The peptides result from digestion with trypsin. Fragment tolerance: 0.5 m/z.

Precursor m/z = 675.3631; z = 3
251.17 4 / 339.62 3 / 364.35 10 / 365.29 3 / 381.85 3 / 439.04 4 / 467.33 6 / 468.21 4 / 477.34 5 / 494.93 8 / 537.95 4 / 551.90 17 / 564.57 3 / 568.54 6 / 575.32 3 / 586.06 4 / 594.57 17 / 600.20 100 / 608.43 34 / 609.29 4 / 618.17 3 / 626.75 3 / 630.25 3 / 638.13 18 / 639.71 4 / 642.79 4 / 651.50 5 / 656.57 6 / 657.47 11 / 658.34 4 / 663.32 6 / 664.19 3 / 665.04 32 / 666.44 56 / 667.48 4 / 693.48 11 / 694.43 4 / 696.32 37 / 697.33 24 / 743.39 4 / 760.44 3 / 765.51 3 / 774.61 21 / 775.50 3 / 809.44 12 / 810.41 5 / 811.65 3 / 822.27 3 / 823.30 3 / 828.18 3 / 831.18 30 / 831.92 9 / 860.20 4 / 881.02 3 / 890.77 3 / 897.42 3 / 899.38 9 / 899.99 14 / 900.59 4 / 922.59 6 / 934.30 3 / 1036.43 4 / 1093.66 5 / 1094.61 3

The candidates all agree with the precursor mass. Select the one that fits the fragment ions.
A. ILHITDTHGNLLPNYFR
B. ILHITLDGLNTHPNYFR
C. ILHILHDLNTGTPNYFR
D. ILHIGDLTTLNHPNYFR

Which one? A, ILHITDTHGNLLPNYFR.

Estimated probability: 99%
Labelled peaks:
y5 696.32
y6 809.44
y7 922.59
y9 1093.66
y11^2+ 666.44
y13^2+ 774.61
y14^2+ 831.18
y15^2+ 899.38
y15^3+ 600.20
y16^3+ 638.13
b3 364.35
b4 477.34
b6 693.48
b9^2+ 494.93
b10^2+ 551.90
b11^2+ 608.43
b12^2+ 665.04
y3-18 467.33
y11-18^2+ 657.47
b3 isotope 365.29
b6 isotope 694.43
y6 isotope 810.41
y9 isotope 1094.61